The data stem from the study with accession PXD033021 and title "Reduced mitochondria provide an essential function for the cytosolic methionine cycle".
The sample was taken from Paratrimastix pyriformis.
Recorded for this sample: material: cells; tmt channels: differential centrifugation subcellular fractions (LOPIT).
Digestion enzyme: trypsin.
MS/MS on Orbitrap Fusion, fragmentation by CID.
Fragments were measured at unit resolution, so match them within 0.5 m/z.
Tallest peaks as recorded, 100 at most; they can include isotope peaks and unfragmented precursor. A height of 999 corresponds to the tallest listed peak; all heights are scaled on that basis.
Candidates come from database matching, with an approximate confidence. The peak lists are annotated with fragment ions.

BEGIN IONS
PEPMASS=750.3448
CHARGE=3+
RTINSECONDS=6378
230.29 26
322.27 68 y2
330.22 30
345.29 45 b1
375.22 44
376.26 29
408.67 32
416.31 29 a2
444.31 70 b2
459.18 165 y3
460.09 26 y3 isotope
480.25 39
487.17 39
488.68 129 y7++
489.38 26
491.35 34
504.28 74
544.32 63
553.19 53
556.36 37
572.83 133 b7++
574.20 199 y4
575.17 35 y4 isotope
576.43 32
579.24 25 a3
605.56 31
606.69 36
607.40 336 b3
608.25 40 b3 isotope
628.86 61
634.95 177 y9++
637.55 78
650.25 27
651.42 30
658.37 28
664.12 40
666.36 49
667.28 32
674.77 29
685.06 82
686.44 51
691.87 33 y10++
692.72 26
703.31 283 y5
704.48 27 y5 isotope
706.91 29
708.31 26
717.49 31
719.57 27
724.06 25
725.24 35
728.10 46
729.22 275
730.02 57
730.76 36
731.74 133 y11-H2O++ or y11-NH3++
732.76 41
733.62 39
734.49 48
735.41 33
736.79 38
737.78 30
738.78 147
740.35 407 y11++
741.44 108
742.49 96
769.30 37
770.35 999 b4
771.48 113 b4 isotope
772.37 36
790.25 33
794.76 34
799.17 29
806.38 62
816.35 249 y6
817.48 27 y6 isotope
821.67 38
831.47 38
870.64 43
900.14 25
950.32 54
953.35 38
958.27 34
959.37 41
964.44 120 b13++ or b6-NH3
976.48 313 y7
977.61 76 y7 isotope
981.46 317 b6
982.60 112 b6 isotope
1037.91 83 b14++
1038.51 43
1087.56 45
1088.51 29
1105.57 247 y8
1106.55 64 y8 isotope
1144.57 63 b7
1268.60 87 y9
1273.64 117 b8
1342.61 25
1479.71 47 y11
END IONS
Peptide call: [+229.1629]-DVYYPNYEC[+57.0215]LEDHFR
How sure: 99%
Alternatives: none
Modified residues: a TMT 6/10/11-plex tag on the N-terminus and carbamidomethylation on C9 | Formula: C99[13C]4H142N23[15N]O31S | Monoisotopic mass: 2248.0098 Da | Intensity explained: 64% | Bonds covered: 14 of 14 | Protein's organism: Paratrimastix pyriformis | Neutral mass: 2248.013 Da